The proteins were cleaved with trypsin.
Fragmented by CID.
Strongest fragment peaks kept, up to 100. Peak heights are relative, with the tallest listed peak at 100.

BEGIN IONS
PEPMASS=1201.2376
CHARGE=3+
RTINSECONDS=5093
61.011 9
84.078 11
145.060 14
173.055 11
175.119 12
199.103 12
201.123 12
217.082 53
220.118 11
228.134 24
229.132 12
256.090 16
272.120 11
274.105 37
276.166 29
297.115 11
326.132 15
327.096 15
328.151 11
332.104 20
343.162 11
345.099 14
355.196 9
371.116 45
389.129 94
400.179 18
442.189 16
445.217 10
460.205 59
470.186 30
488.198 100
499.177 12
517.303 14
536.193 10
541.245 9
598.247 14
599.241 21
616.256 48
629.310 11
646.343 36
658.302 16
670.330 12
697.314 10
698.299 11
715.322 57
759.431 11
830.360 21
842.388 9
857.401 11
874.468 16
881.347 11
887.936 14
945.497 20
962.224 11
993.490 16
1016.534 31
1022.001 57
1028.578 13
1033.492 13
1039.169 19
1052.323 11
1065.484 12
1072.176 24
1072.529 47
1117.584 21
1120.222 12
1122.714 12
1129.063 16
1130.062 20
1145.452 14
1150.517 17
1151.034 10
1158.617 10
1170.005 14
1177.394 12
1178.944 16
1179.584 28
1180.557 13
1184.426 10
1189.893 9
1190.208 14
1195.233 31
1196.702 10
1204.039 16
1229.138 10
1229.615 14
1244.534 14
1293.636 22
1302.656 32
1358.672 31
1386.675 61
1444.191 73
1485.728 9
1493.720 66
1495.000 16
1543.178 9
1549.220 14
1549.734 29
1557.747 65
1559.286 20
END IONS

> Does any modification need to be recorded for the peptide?
Negative.

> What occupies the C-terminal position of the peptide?
Arginine, symbol R.

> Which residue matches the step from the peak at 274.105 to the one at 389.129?
Gap 115.024: aspartate (D), residue mass 115.027.

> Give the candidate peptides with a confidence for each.
GDTDVQVDGEEVTLTGPDKEDVGQTAADIEQLTR (secure)

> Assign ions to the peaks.
a2 at 145.06, b2 at 173.06, y1 at 175.12, int VT at 201.12, int DT at 217.08, int VQ at 228.13, b3-H2O at 256.09, b3 at 274.11, y2 at 276.17, int DVQ at 343.16, b4-H2O at 371.12, b4 at 389.13, int QVDG at 400.18, a5 at 460.21, b5-H2O at 470.19, b5 at 488.20, y4 at 517.30, b6-H2O at 598.25, b6 at 616.26, y5 at 646.34, b7-H2O at 697.31, b7-NH3 at 698.30, b7 at 715.32, y6 at 759.43, b8 at 830.36, y7 at 874.47, y8 at 945.50, y18 2+ at 993.49, y9 at 1016.53, y19 2+ at 1022.00, y20 2+ at 1072.53, y10 at 1117.58, y21 2+ at 1129.06, b11 at 1145.45, b22 2+ at 1150.52, y22 2+ at 1179.58, precursor-H2O 3+ at 1195.23, y23 2+ at 1229.14, b12 at 1244.53, y24 2+ at 1293.64, y12 at 1302.66, y26 2+ at 1386.68, y27 2+ at 1444.19, y28 2+ at 1493.72, b30 2+ at 1543.18, y29-NH3 2+ at 1549.22, y29-NH3 2+ M+1 at 1549.73, y29 2+ at 1557.75

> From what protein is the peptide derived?
Large ribosomal subunit protein uL6 (rplF, I3R7P3), residues 121 to 154.